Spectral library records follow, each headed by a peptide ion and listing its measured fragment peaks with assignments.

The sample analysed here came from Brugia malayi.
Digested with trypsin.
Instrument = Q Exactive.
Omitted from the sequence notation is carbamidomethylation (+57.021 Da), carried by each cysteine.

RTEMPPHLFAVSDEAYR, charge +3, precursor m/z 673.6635
101.07 = 3
102.05 = 4 (imm(E))
104.05 = 16 (imm(M))
110.07 = 22 (imm(H))
111.12 = 2
115.09 = 3
116.07 = 2
120.08 = 26 (imm(F))
129.10 = 4
136.08 = 14 (imm(Y))
147.11 = 3
158.09 = 4 (y1-NH3)
169.43 = 2
175.12 = 19 (y1)
201.09 = 2 (internal EA)
206.27 = 3
207.11 = 3
207.12 = 5
213.13 = 3
219.11 = 6 (internal FA)
233.16 = 4 (internal LF-CO)
238.45 = 2
259.62 = 3 (b4^2)
261.16 = 3 (internal LF)
280.03 = 2
304.18 = 4
308.15 = 16 (b5^2)
316.11 = 5 (internal DEA)
321.15 = 7 (y2-NH3)
332.11 = 3 (internal SDE)
332.17 = 2 (internal PPH)
338.18 = 4 (y2)
342.97 = 2
356.67 = 5 (b6^2)
359.20 = 5 (a3)
387.20 = 36 (b3)
403.14 = 4 (internal SDEA)
403.21 = 4
409.22 = 7 (y3)
411.21 = 28
425.20 = 47 (b7^2)
467.75 = 9
481.75 = 24 (b8^2)
490.24 = 11 (a4)
501.21 = 3 (b4-NH3)
518.24 = 100 (b4)
538.26 = 17 (y4)
541.78 = 3
555.28 = 10 (b9^2)
590.80 = 19 (b10^2)
615.29 = 7 (b5)
640.33 = 7 (b11^2)
653.29 = 3 (y5)
667.99 = 6 (precursor-NH3^3)
713.35 = 3
740.32 = 15 (y6)
741.31 = 3
835.95 = 3
839.39 = 12 (y7)
849.40 = 7 (b7)
910.42 = 17 (y8)
1057.49 = 35 (y9)
1170.57 = 15 (y10)
1247.68 = 3
1308.64 = 5
1501.71 = 3
1532.72 = 3
1778.22 = 3
1925.52 = 3
Probability correct: 99%

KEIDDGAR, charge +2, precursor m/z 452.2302
101.07 = 6 (internal GA-CO)
101.11 = 7 (a1)
102.06 = 7 (imm(E))
105.07 = 4
106.78 = 4
110.07 = 8
112.09 = 4 (imm(R-NH3))
114.07 = 3
115.00 = 3
115.09 = 7
116.07 = 5
116.35 = 3
120.08 = 8
125.34 = 3
126.85 = 3
127.09 = 4
129.07 = 7 (internal GA)
129.10 = 100
130.09 = 7
136.08 = 9
143.12 = 14
145.06 = 5 (internal DG-CO)
145.72 = 3
147.08 = 4
147.11 = 14
153.07 = 5
157.10 = 8
157.11 = 5 (y1-H2O)
158.09 = 23 (y1-NH3)
159.08 = 4
169.54 = 3
171.08 = 4
171.15 = 7
173.06 = 4 (internal DG)
175.12 = 38 (y1)
183.11 = 4
185.16 = 4
195.15 = 4
197.13 = 8
199.14 = 5
199.18 = 13
201.12 = 6 (internal ID-CO)
213.09 = 3
213.12 = 12
213.16 = 4
215.14 = 10 (internal EI-CO)
216.10 = 3
216.13 = 3
222.12 = 4
223.11 = 9
227.16 = 3
227.17 = 7
229.12 = 4 (internal ID)
229.13 = 5 (y2-NH3)
240.13 = 17 (b2-H2O)
241.12 = 10 (b2-NH3)
243.13 = 4 (internal EI)
244.09 = 5 (internal DGA)
248.16 = 6
258.14 = 9 (b2)
262.15 = 12
286.15 = 6 (y3-NH3)
288.08 = 6 (internal DDG)
303.18 = 58 (y3)
315.41 = 4
371.23 = 3 (b3)
372.01 = 3
376.32 = 3
418.20 = 33 (y4)
443.22 = 5 (precursor-H2O^2)
443.71 = 32 (precursor-NH3^2)
467.11 = 3
469.41 = 4
518.74 = 4
533.23 = 24 (y5)
549.22 = 5
646.31 = 53 (y6)
662.31 = 4
700.36 = 4
704.38 = 4
719.74 = 4
757.34 = 7 (y7-H2O)
775.35 = 55 (y7)
Probability correct: 99%

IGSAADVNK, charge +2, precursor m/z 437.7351
102.06 = 12
104.05 = 16
104.38 = 9
106.04 = 8
110.07 = 14
112.32 = 9
127.05 = 10
127.09 = 10
128.67 = 9
129.10 = 50 (y1-H2O)
143.12 = 18 (a2)
147.11 = 23 (y1)
157.10 = 10
159.08 = 20
169.13 = 8
171.11 = 32 (b2)
175.12 = 37
183.08 = 9
185.09 = 11
187.11 = 16
198.09 = 18
201.12 = 9
215.10 = 11
215.14 = 14
226.12 = 15
236.43 = 10
244.13 = 16 (y2-NH3)
246.16 = 17
258.11 = 21 (internal AAD)
261.16 = 46 (y2)
306.01 = 9
313.11 = 11
342.18 = 9
355.68 = 8
359.14 = 9
364.02 = 10
376.90 = 9
428.73 = 14 (precursor-H2O^2)
445.88 = 10
475.25 = 13 (y4)
497.28 = 10
538.95 = 9
543.42 = 11
546.29 = 21 (y5)
559.29 = 12
563.12 = 10
613.98 = 11
617.32 = 13 (y6)
638.84 = 9
660.33 = 29
704.30 = 9
704.35 = 41 (y7)
761.38 = 100 (y8)
778.05 = 10
811.20 = 11
Probability correct: 99%

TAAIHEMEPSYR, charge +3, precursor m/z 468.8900
100.08 = 7
101.07 = 42
102.06 = 33 (imm(E))
104.05 = 7 (imm(M))
110.07 = 100 (imm(H))
112.09 = 7 (imm(R-NH3))
113.07 = 4
115.09 = 12
116.07 = 5
120.08 = 16
127.09 = 12
129.07 = 8
129.10 = 35
130.09 = 11
133.04 = 5
133.06 = 4
136.08 = 22 (imm(Y))
145.10 = 98 (a2)
147.11 = 18
155.08 = 26 (b2-H2O)
157.10 = 6 (internal PS-CO)
157.13 = 11 (internal AI-CO)
158.09 = 10 (y1-NH3)
159.08 = 6
166.06 = 5
167.08 = 7 (internal PS-H2O)
171.08 = 9
171.11 = 4
173.08 = 4
173.09 = 45 (b2)
173.13 = 10
175.12 = 38 (y1)
181.10 = 5
183.08 = 16
183.11 = 4
185.09 = 9 (internal PS)
185.13 = 6 (internal AI)
186.12 = 4
197.13 = 6
199.11 = 6 (internal EP-CO)
200.10 = 7
201.09 = 8
201.12 = 5
209.09 = 4 (internal EP-H2O)
217.08 = 4
223.11 = 8
226.12 = 5 (b3-H2O)
227.10 = 4 (internal EP)
239.11 = 6 (internal HE-CO)
240.13 = 4
242.15 = 6
244.13 = 5 (b3)
246.18 = 4
249.10 = 7 (internal HE-H2O)
251.15 = 6 (internal IH)
260.20 = 4
261.09 = 5 (internal EM)
261.64 = 16 (y4^2)
267.11 = 17 (internal HE)
283.14 = 4
303.21 = 7
304.18 = 6
311.13 = 23
312.16 = 4 (b6^2)
321.16 = 5 (y2-NH3)
322.19 = 18 (internal AIH)
330.14 = 4
338.18 = 5 (y2)
365.18 = 7
380.14 = 6
409.70 = 7
425.21 = 6 (y3)
425.70 = 5
436.71 = 4
451.23 = 10 (internal AIHE)
466.24 = 9
489.28 = 6
500.75 = 7
505.24 = 6 (y4-NH3)
515.72 = 4 (y8-H2O^2)
516.28 = 6
522.27 = 62 (y4)
524.73 = 51 (y8^2)
527.19 = 5 (internal HEME)
539.28 = 4
559.34 = 4
566.32 = 7
574.36 = 3
581.27 = 8 (y9^2)
616.79 = 49 (y10^2)
618.32 = 8
643.30 = 4 (y11-H2O^2)
651.31 = 10 (y5)
652.31 = 24 (y11^2)
711.31 = 7
776.41 = 4
782.35 = 24 (y6)
818.39 = 8
911.39 = 27 (y7)
1048.45 = 13 (y8)
Probability correct: 99%

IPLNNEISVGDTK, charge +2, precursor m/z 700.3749
102.06 = 7 (imm(E))
104.58 = 3
110.07 = 5
116.88 = 3
120.08 = 10
123.55 = 3
125.15 = 3
127.05 = 3
127.48 = 3
129.10 = 26 (y1-H2O)
130.05 = 5
130.09 = 14 (y1-NH3)
133.34 = 3
136.08 = 10
137.79 = 3
138.05 = 4
142.21 = 3
147.11 = 26 (y1)
151.48 = 3
159.11 = 5 (internal SV-CO)
164.49 = 3
175.12 = 5
183.11 = 4 (internal IS-H2O)
183.15 = 48 (a2)
187.11 = 5 (internal SV)
201.12 = 7 (internal IS)
211.14 = 35 (b2)
212.07 = 5
217.08 = 4 (internal DT)
228.13 = 8 (internal LN)
229.09 = 10 (internal NN)
230.15 = 7 (y2-H2O)
244.09 = 7 (internal NE)
248.16 = 55 (y2)
251.57 = 4
303.33 = 3
325.18 = 16 (internal PLN)
326.53 = 3
358.14 = 10 (internal NNE)
363.19 = 6 (y3)
420.21 = 19 (y4)
438.27 = 4 (b4)
439.23 = 5 (internal PLNN)
441.59 = 4
483.62 = 4
519.28 = 8 (y5)
551.25 = 6
568.27 = 10 (internal PLNNE)
606.31 = 26 (y6)
635.32 = 5 (y12-NH3^2)
643.83 = 100 (y12^2)
681.35 = 10 (b6)
691.37 = 6 (precursor-H2O^2)
691.86 = 9 (precursor-NH3^2)
713.31 = 6
719.39 = 12 (y7)
848.43 = 9 (y8)
941.04 = 4
969.46 = 4
1037.69 = 4
1076.52 = 22 (y10)
1143.14 = 4
1152.59 = 14 (b11)
1189.60 = 20 (y11)
Probability correct: 99%